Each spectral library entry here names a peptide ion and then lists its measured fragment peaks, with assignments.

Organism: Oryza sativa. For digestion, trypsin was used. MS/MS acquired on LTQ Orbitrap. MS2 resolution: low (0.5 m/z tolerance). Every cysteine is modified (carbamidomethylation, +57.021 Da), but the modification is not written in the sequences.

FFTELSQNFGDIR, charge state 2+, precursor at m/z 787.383
<pre>
288.25/30 = y2
403.38/8 = y3
460.40/23 = y4
507.08/7 = b4-H2O
525.06/9 = b4
606.93/7
607.54/17
610.25/8 = a5
620.26/19 = b5-H2O
622.55/7
631.38/17 = y11-H2O 2+
638.13/24 = b5
640.33/22 = y11 2+
707.20/13 = b6-H2O
721.54/44 = y6
725.08/14 = b6
752.05/10
769.24/19
769.91/29
777.88/5
778.56/14 = prec-H2O 2+
835.15/7 = b7-H2O
849.49/34 = y7
853.13/15 = b7
919.52/7 = y8-NH3
936.44/100 = y8
950.25/6 = b8-NH3
967.46/9 = b8
1049.56/33 = y9
1096.21/10
1097.36/6
1114.17/17
1171.23/11 = b10
1178.52/16 = y10
1268.33/17 = b11-H2O
1269.44/7
1279.52/21 = y11
1286.42/29 = b11
1381.38/11 = b12-H2O
1399.50/23 = b12
</pre>
Assignment confidence: high

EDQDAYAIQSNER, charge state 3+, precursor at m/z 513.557
<pre>
304.26/5 = y2
308.33/13
317.23/17 = y5 2+
355.12/5 = b3-H2O
364.98/4
373.75/11 = y6 2+
397.12/7 = b7 2+
400.38/12
409.14/20 = y7 2+
418.26/18 = y3
444.63/11 = b8-H2O 2+
453.50/31 = b8 2+
454.21/3
469.97/8
476.11/5
481.81/9 = y8-H2O 2+
490.73/16 = y8 2+
495.43/10
496.03/10
501.70/100
504.14/7
505.25/63 = y4
526.32/3 = y9 2+
541.18/17 = b5-H2O
559.12/9 = b5
561.30/12 = b10 2+
574.62/3
583.79/4 = y10 2+
615.32/7 = y5-H2O
616.36/7
633.42/91 = y5
639.12/3
703.90/18
722.19/17 = b6
746.54/7
775.20/18 = b7-H2O
793.14/64 = b7
817.49/3 = y7
888.14/9
906.06/9
</pre>
Assignment confidence: high

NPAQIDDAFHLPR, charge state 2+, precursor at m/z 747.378
<pre>
265.28/17 = b3-H2O
272.22/39 = y2
283.27/8 = b3
297.24/7
385.45/31 = y3
393.26/8 = b4-H2O
394.17/13 = b4-NH3
411.39/11 = b4
507.24/16 = b5-NH3
522.46/35 = y4
524.31/11 = b5
597.33/12 = y10-H2O 2+
597.96/26
606.30/37 = y10 2+
624.40/12
639.24/17 = b6
641.93/100 = y11 2+
647.37/8
669.40/32 = y5
681.20/9
690.41/60 = y12 2+
729.44/20
730.24/31
738.73/22
740.59/15 = y6
855.53/53 = y7
970.43/94 = y8
971.57/9 = y8 isotope
972.47/9
1011.47/7
1083.50/86 = y9
1109.42/46 = b10
1193.74/15
1194.74/17
1204.49/9 = b11-H2O
1205.52/18 = b11-NH3
1211.50/69 = y10
1222.42/71 = b11
1223.56/12 = b11 isotope
1282.71/11 = y11
</pre>
Assignment confidence: high

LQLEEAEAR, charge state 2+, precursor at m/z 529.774
<pre>
208.11/2
224.99/8 = b2-NH3
242.00/19 = b2
246.25/5 = y2
355.08/8 = b3
375.32/3 = y3
446.28/8 = y4
457.31/2
460.68/2
464.38/4 = y8-H2O 2+
473.08/4 = y8 2+
478.65/1
484.17/5 = b4
485.37/1 = b4 isotope
492.22/2
493.62/8
494.36/17
495.13/2
503.58/1
511.23/2
512.33/12
514.75/2
517.40/1
521.11/13
521.88/2
563.29/2
575.36/12 = y5
585.07/1
595.51/1
602.95/1
613.26/3 = b5
683.23/1
684.29/1
686.38/1
704.36/32 = y6
813.27/3 = b7
817.43/100 = y7
818.34/3 = y7 isotope
884.10/2
928.38/1
</pre>
Assignment confidence: high

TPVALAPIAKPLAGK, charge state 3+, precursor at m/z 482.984
<pre>
171.09/5 = a2
199.11/9 = b2
228.14/7
280.24/7
298.07/11 = b3
341.11/6
369.17/12 = b4
381.16/4
416.98/5
447.72/25 = y9 2+
448.38/8
449.46/68 = y14 3+
451.99/7
455.87/17
460.91/5
464.40/7
466.14/28
467.23/20
468.32/9
470.26/22
473.47/28
474.50/6
498.31/4
535.40/6
539.71/53 = y11 2+
540.34/14
553.28/4 = b6
575.28/83 = y12 2+
575.94/20
607.56/4
609.58/5
622.32/12 = b13 2+
623.28/18
624.99/100 = y13 2+
673.28/6 = y14 2+
684.36/8 = y7
735.56/4
736.44/15
737.46/5
894.52/9 = y9
</pre>
Assignment confidence: high